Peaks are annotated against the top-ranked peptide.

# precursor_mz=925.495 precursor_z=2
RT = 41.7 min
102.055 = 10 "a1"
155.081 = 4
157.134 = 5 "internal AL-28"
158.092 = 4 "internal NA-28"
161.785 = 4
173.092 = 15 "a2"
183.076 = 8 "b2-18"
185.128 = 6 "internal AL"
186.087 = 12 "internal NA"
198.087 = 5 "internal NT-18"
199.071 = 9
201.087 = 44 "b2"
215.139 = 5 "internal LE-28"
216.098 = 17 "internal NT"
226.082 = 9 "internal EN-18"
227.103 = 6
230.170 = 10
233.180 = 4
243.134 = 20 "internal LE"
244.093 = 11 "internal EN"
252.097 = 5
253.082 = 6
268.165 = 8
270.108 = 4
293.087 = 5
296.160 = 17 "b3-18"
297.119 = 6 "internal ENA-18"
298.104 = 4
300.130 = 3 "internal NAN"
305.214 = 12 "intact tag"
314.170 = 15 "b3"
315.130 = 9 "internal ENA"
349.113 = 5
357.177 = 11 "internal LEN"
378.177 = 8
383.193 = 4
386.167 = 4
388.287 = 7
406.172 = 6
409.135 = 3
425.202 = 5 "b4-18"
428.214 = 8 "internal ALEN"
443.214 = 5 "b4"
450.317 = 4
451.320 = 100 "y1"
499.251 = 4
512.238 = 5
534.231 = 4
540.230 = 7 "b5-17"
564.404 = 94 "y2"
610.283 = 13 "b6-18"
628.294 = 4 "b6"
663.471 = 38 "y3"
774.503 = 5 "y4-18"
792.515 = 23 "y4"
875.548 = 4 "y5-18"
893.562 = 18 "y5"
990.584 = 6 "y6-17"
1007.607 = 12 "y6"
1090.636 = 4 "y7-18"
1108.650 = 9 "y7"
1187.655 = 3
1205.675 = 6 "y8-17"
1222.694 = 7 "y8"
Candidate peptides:
- EALENANTNTEVLK[TMTpro] (prob. 0.99)
PTMs: a TMTpro tag on K14; Chemical formula: C72[13C]7H133N19[15N]2O29; Share of listed intensity explained: 83%; Cleavages seen: 11 of 13; Organism: Homo sapiens; Measured neutral mass: 1848.975 Da

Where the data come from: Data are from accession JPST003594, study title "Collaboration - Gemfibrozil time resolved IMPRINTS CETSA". Taxonomy: Homo sapiens. Conditions of this sample: strain: PC3; fraction: 17. Cleaved with trypsin. The spectra come from Q Exactive, and fragmentation was by HCD.